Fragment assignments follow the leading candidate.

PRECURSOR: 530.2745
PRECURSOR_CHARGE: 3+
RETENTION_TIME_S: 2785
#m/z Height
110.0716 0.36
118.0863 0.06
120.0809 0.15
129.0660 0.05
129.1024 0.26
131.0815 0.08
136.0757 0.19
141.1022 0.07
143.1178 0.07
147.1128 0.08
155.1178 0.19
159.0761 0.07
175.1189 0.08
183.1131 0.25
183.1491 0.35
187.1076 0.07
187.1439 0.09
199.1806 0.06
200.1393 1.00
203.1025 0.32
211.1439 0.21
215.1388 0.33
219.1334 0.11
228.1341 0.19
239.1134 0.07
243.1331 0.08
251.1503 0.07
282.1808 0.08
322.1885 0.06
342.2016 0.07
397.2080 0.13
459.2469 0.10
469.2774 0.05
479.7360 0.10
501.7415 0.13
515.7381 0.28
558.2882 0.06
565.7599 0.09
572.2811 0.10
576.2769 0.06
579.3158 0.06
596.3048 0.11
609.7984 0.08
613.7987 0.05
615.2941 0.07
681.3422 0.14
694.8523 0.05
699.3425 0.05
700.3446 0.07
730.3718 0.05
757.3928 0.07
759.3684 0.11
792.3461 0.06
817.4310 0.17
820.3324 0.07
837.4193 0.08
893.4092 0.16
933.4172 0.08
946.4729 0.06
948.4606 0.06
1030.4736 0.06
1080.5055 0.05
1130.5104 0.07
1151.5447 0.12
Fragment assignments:
a2	200.1393
imm H	110.0716
b2	228.1341
y13++	681.3422
internal PLAD	397.2080
y11	1151.5447
y2	219.1334
y8	837.4193
internal PLA	282.1808
y9-NH3	948.4606
y11++	576.2769
y1	118.0863
y10	1080.5055
y4	469.2774
Sequences that fit:
  NLPLADQGSSHHITV: 0.90
Formula: C68H109N21O23 | Calculated mass: 1587.8005 Da | Error: +0.7 ppm | Explained intensity: 30% | Observed mass: 1587.802 Da | Stretches of unproven order: N1-L2, P3-L4, D6-Q7, G8-H11, H12-I13

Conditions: The sample material stems from Homo sapiens. Sample details: material: healthy skin; clinical group: healthy volunteer. The proteins underwent trypsin digestion. Acquisition: HCD on Q Exactive.